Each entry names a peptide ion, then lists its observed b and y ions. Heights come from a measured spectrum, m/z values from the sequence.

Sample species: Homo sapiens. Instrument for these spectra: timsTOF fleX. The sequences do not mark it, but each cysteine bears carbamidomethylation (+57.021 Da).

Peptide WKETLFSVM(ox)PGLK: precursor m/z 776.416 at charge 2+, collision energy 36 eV
315.1815 49 b2+
414.2711 75 y4+
444.2242 10 b3+
545.2719 52 b4+
561.3065 24 y5+
658.3559 81 b5+
660.3749 23 y6+
747.4069 52 y7+
805.4243 92 b6+
892.4564 42 b7+
894.4753 100 y8+
991.5247 56 b8+
1007.5594 69 y9+
1108.6071 54 y10+
1138.5602 33 b9+
1237.6497 44 y11+
1365.7446 28 y12+

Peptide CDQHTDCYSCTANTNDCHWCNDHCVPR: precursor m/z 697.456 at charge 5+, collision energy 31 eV
334.6685 86 y5++
404.1234 46 b3+
459.1475 76 b7++
531.2708 43 y4+
540.6791 100 b8++
541.1824 43 b4+
584.1951 57 b9++
642.2300 41 b5+
664.2104 35 b10++
714.7343 15 b11++
750.2529 27 b12++
757.2570 18 b6+
770.8032 61 y11++
783.3566 37 y6+
828.3167 43 y12++
857.7982 32 b14++
885.3381 69 y13++
917.2877 46 b7+
935.8619 31 y14++
992.8834 36 y15++
1028.4020 41 y16++
1052.3484 6 b17++
1078.9258 43 y17++
1080.3510 79 b8+
1167.3829 22 b9+

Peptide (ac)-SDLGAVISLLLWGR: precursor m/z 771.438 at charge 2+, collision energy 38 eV
232.1404 13 y2+
245.0768 6 b2+
358.1609 15 b3+
415.1823 100 b4+
418.2197 43 y3+
486.2195 96 b5+
531.3038 35 y4+
585.2878 32 b6+
644.3879 28 y5+
698.3719 36 b7+
757.4719 27 y6+
785.4039 12 b8+
844.5040 73 y7+
898.4880 7 b9+
957.5880 79 y8+
1011.5721 20 b10+
1056.6564 41 y9+
1124.6561 5 b11+
1127.6935 11 y10+
1184.7150 33 y11+
1297.7991 4 y12+
1310.7355 2 b12+

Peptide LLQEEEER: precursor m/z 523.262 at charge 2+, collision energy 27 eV
304.1616 40 y2+
355.2340 24 b3+
433.2041 35 y3+
484.2766 15 b4+
562.2467 61 y4+
691.2893 40 y5+
819.3479 100 y6+
932.4319 26 y7+